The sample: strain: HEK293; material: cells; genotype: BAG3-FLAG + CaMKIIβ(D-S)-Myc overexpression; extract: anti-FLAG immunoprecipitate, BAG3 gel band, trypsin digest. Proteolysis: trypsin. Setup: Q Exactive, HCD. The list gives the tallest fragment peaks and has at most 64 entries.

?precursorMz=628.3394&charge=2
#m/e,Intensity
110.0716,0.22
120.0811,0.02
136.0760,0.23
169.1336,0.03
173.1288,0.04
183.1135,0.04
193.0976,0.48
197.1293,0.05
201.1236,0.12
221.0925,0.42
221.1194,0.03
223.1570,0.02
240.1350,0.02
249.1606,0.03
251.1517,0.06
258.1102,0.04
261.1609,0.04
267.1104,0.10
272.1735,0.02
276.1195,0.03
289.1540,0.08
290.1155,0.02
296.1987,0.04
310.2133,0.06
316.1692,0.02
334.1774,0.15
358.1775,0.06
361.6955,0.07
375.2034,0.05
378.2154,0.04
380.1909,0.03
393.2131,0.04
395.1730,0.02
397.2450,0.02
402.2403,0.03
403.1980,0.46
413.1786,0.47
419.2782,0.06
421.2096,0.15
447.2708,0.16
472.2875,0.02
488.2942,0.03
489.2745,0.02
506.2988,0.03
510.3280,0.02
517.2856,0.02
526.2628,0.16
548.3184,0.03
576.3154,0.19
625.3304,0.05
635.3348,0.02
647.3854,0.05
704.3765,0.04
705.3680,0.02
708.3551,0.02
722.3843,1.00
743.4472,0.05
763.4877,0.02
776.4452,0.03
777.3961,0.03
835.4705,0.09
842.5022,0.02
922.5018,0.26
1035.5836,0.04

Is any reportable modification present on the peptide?
No, none to report.

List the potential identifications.
GYISIPVIHEQ, 99%

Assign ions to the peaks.
276.12 -> y2 +EQ, 413.18 -> y3 +H, 526.26 -> y4 +I, 625.33 -> y5 +V, 722.38 -> y6 +P, 361.70 -> y6 2+, 835.47 -> y7 +I, 922.50 -> y8 +S, 1035.58 -> y9 +I, 221.09 -> b2 +GY, 334.18 -> b3 +I, 421.21 -> b4 +S, 258.11 -> y2-H2O, 704.38 -> y6-H2O, 316.17 -> b3-H2O, 403.20 -> b4-H2O, 193.10 -> a2, 393.21 -> a4, 169.13 -> int(PV-CO), 173.13 -> int(IS-CO), 183.11 -> int(IS-H2O), 197.13 -> int(PV), 201.12 -> int(IS), 223.16 -> int(IH-CO), 251.15 -> int(IH), 267.11 -> int(HE), 310.21 -> int(IPV), 380.19 -> int(IHE), 397.25 -> int(SIPV), 447.27 -> int(PVIH), 576.32 -> int(PVIHE), 110.07 -> Imm-H, 136.08 -> Imm-Y

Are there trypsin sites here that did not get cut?
Zero.

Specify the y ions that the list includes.
y2, y3, y4, y5, y6, y7, y8 and y9.

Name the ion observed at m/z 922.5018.
Assignment for m/z 922.5018: y8, i.e. the last 8 residues (SIPVIHEQ), charge 1+.